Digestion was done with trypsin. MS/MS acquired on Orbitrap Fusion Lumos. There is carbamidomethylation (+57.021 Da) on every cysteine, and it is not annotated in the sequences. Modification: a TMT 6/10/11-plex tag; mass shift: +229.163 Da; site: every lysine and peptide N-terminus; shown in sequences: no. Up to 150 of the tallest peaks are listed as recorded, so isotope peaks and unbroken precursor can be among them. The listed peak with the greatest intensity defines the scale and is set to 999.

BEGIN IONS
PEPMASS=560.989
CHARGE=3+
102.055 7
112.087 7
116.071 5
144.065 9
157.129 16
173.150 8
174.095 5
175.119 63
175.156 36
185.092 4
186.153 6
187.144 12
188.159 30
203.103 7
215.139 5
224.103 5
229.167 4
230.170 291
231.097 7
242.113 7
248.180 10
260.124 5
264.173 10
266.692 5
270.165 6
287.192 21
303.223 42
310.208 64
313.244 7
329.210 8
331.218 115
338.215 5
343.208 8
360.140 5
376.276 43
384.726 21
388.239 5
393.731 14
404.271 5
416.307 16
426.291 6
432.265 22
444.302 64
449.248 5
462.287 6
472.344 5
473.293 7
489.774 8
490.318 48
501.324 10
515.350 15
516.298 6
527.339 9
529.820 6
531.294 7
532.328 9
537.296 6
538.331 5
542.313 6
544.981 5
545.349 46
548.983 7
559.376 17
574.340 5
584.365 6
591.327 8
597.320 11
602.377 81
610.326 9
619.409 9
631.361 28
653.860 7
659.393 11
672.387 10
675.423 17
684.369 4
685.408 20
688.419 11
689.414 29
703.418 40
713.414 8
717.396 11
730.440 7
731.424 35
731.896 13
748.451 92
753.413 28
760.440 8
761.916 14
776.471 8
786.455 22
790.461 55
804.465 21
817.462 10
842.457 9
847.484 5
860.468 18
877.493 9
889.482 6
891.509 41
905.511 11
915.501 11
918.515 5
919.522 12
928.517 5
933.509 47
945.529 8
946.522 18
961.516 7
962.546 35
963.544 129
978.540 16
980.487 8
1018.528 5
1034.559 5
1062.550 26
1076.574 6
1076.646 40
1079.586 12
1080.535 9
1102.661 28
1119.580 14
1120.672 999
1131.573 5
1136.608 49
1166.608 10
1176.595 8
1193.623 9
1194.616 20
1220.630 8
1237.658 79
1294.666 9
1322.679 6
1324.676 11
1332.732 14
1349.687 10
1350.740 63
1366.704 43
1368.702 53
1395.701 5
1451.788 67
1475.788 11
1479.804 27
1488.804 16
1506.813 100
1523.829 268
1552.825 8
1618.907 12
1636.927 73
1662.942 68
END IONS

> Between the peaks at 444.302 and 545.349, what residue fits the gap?
Spacing 101.047 -> threonine (T), residue mass 101.048.

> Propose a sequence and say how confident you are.
* TLTGTTEESKR (prob. 99%)

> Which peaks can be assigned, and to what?
175.12 is y1; 266.69 is y2²⁺; 619.41 is y3; 310.21 is y3²⁺; 748.45 is y4; 877.49 is y5; 978.54 is y6; 489.77 is y6²⁺; 1079.59 is y7; 1136.61 is y8; 1237.66 is y9; 1350.74 is y10; 331.22 is b1; 444.30 is b2; 545.35 is b3; 602.38 is b4; 703.42 is b5; 804.47 is b6; 933.51 is b7; 1062.55 is b8; 515.35 is y2-NH3; 730.44 is y4-H2O; 731.42 is y4-NH3; 860.47 is y5-NH3; 961.52 is y6-NH3; 531.29 is y7-H2O²⁺; 1119.58 is y8-NH3; 1220.63 is y9-NH3; 610.33 is y9-H2O²⁺; 1332.73 is y10-H2O; 426.29 is b2-H2O; 527.34 is b3-H2O; 584.37 is b4-H2O; 685.41 is b5-H2O; 786.46 is b6-H2O; 915.50 is b7-H2O; 1131.57 is b9-H2O; 303.22 is a1; 416.31 is a2; 675.42 is a5; 776.47 is a6; 905.51 is a7; 1034.56 is a8; 242.11 is internal TGT-H2O; 260.12 is internal TGT; 360.14 is internal TEE; 574.34 is internal ESK; 102.06 is immonium E; 112.09 is immonium R-NH3; 230.17 is whole tag

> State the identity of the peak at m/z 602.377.
The peak at m/z 602.377 is b4: the first 4 residues (TLTG), charge 1+.

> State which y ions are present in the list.
y1, y2, y3, y4, y5, y6, y7, y8, y9 and y10.

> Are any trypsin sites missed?
missed=1; after K10.

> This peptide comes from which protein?
Collagen, type VI, alpha 3 (Col6a3, J3QQ16), residues 218 to 228.